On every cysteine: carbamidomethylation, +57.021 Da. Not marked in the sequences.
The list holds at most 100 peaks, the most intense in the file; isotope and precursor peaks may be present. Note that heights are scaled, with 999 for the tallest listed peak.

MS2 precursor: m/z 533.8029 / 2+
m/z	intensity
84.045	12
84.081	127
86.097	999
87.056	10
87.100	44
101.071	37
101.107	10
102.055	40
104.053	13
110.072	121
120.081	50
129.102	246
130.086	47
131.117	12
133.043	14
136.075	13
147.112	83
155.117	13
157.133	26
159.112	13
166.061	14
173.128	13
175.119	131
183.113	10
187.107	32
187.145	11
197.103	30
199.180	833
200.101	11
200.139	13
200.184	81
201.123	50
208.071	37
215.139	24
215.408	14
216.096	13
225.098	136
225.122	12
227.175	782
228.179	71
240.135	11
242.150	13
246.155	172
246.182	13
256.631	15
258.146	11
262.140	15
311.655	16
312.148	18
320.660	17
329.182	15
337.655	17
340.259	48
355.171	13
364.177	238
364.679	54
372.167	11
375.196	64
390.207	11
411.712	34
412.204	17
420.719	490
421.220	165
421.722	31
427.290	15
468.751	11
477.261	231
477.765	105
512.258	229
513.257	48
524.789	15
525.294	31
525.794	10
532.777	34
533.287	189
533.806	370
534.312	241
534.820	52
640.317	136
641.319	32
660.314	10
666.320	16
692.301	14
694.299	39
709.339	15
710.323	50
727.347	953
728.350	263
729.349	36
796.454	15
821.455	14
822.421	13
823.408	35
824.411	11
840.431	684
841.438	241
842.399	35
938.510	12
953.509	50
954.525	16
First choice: LLISQHEAR - secure, 99%
Modifications: none
Explained intensity: 84%
Backbone bonds with an ion: 8 of 8
Measured neutral mass: 1065.591 Da
Residues the ladder does not order: none
Assigned peaks: 84.05: imm. E-H2O; 86.10: imm. L/I; 87.10: imm. L/I isotope; 101.07: imm. Q; 102.06: imm. E; 110.07: imm. H; 173.13: internal IS-CO; 175.12: y1; 183.11: internal IS-H2O; 199.18: a2; 200.18: a2 isotope; 201.12: internal IS; 216.10: internal SQ; 227.18: b2; 228.18: b2 isotope; 246.16: y2; 256.63: y4^2+; 311.66: y5-H2O^2+; 312.15: y5-NH3^2+; 320.66: y5^2+; 329.18: internal ISQ; 340.26: b3; 355.17: y6-H2O^2+; 364.18: y6^2+; 364.68: y6^2+ isotope; 375.20: y3; 411.71: y7-H2O^2+; 412.20: y7-NH3^2+; 420.72: y7^2+; 421.22: y7^2+ isotope; 421.72: y7^2+ 2nd isotope; 427.29: b4; 468.75: y8-NH3^2+; 477.26: y8^2+; 477.77: y8^2+ isotope; 512.26: y4; 513.26: y4 isotope; 525.29: p-NH3^2+; 525.79: p-NH3^2+ isotope; 533.81: p^2+; 534.31: p^2+ isotope; 640.32: y5; 641.32: y5 isotope; 709.34: y6-H2O; 710.32: y6-NH3; 727.35: y6; 728.35: y6 isotope; 729.35: y6 2nd isotope; 821.46: b7; 822.42: y7-H2O; 823.41: y7-NH3; 824.41: y7-NH3 isotope; 840.43: y7; 841.44: y7 isotope; 953.51: y8

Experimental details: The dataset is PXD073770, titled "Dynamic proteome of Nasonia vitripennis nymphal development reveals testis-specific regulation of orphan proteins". Sample organism: Nasonia vitripennis. The protein sample was treated with trypsin for digestion. Instrument of acquisition: Q Exactive HF.